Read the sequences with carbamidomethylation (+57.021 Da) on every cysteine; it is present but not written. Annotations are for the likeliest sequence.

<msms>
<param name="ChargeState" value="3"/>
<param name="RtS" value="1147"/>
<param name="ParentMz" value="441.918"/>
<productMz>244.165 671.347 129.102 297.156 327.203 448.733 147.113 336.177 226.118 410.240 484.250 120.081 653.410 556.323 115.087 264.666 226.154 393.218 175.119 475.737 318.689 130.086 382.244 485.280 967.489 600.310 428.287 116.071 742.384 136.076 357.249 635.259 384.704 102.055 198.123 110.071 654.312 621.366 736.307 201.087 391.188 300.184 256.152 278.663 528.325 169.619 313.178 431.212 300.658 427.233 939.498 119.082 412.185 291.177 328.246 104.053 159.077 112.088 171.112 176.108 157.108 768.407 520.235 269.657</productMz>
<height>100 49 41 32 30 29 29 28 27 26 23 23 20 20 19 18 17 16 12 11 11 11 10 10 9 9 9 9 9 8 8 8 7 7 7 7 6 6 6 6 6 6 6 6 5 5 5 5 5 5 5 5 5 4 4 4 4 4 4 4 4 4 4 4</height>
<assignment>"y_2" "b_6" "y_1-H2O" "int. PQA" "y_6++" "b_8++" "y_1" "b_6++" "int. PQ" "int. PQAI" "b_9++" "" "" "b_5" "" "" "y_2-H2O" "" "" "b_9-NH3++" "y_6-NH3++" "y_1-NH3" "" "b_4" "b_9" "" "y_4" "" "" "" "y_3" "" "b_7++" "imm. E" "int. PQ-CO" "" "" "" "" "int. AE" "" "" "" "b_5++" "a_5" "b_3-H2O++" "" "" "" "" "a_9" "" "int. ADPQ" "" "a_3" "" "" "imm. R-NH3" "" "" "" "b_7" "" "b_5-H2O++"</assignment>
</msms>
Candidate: RKAEADPQAIPK
Estimated confidence: 99%
Mods: none
Molecular formula: C57H98N18O18
Explained intensity: 70%
Bond coverage: 8 of 11
Species: Homo sapiens
Measured neutral mass: 1322.732 Da
Order taken from the database: R1-E4

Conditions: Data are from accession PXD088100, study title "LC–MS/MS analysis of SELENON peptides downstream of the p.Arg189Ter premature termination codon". The sample analysed here came from Homo sapiens. Recorded for this sample: strain: HEK293; material: cultured cells; genotype: expressing wild-type SELENON (FLAG-tagged); treatment: sodium selenite; dose: 1 µM; extract: whole-cell lysate, gel-separated. Digestion was done with trypsin. The instrument was Q Exactive, and the fragmentation method was HCD.